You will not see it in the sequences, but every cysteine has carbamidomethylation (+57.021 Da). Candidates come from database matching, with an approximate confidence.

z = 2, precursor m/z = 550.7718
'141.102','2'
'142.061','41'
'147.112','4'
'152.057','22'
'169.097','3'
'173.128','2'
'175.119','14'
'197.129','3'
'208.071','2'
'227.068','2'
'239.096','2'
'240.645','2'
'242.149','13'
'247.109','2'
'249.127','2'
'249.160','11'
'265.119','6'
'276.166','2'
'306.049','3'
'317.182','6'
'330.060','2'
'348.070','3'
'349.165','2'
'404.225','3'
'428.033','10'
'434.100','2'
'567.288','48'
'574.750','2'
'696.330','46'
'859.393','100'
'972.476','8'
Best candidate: GAIYEYQTR, probability 99%
Modifications: none; Chemical formula: C49H73N13O16; Monoisotopic mass: 1099.5298 Da; Explained intensity: 64%; Species: Caenorhabditis elegans; Observed mass: 1099.529 Da
Ions assigned:
y1	175.12
b3	242.15
y2	276.17
y3	404.23
y4	567.29
y5	696.33
y6	859.39
y7	972.48

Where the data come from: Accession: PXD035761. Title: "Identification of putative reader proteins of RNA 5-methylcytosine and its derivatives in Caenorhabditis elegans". Source species: Caenorhabditis elegans. Sample details: material: whole worm lysate, RNA bait pulldown; time: gravid adult; medium: NGM plates with E. coli HB101. enzyme=trypsin. Tandem mass spectra were obtained on Q Exactive. The software merged each recognised isotope cluster into one peak at charge 1.